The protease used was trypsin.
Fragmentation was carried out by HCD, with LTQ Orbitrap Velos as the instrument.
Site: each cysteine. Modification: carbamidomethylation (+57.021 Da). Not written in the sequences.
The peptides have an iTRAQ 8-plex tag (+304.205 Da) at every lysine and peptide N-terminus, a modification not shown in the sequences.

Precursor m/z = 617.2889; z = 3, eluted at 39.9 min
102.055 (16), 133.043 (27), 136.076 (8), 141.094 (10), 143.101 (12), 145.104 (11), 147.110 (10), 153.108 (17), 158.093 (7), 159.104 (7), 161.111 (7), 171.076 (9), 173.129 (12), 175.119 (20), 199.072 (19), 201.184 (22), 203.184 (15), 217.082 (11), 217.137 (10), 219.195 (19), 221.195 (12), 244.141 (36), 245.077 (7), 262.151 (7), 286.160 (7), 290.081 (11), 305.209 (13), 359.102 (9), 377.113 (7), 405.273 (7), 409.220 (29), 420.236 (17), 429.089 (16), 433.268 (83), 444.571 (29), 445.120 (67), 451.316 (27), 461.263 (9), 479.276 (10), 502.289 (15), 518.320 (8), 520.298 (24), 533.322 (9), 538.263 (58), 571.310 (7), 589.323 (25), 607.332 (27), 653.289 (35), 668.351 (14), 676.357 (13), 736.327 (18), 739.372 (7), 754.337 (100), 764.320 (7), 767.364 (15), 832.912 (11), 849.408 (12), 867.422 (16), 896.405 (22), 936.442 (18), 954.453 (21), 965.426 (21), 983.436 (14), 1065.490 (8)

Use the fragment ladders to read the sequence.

Since the precursor at m/z 617.2889 has charge 3+, its neutral mass is 1848.845 Da.

y fragments, read from the C-terminus, starting with one water and one proton (19.018):
y1 175.119: +156.101 = R
y2 262.151: +87.032 = S
y3 409.220: +147.069 = F
y4 538.263: +129.043 = E
y5 653.289: +115.026 = D
y6 754.337: +101.048 = T
y7 867.422: +113.085 = L/I
y8 954.453: +87.031 = S
Gap between the last y ion and the whole peptide (MH+): 895.40 = residues left unassigned

b ions, from the N-terminus, starting at a proton (1.007):
b1 433.268: +432.261 = Q with the terminal +304.21
b2 520.298: +87.030 = S
b3 607.332: +87.034 = S
b4 767.364: +160.032 = C(+57.02)
b5 896.405: +129.041 = E
b6 983.436: +87.031 = S

QSSCESITDEFSR is the matched peptide, and its calculated mass is 1848.847 Da. These steps cannot tell L from I.

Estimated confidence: secure, 99%
Labelled peaks: 102.06 = E immonium | 133.04 = C(cam) immonium | 158.09 = y(1)-NH3 | 175.12 = y(1) | 199.07 = internal-ES-H2O | 217.08 = internal-ES | 244.14 = y(2)-H2O | 245.08 = internal-DE | 262.15 = y(2) | 290.08 = internal-CE | 305.21 = intact tag | 359.10 = internal-SCE-H2O | 377.11 = internal-SCE | 405.27 = a(1) | 409.22 = y(3) | 433.27 = b(1) | 502.29 = b(2)-H2O | 520.30 = b(2) | 538.26 = y(4) | 589.32 = b(3)-H2O | 607.33 = b(3) | 653.29 = y(5) | 736.33 = y(6)-H2O | 739.37 = a(4) | 754.34 = y(6) | 767.36 = b(4) | 849.41 = y(7)-H2O | 867.42 = y(7) | 896.41 = b(5) | 936.44 = y(8)-H2O | 954.45 = y(8) | 965.43 = b(6)-H2O | 983.44 = b(6) | 1065.49 = y(9)-H2O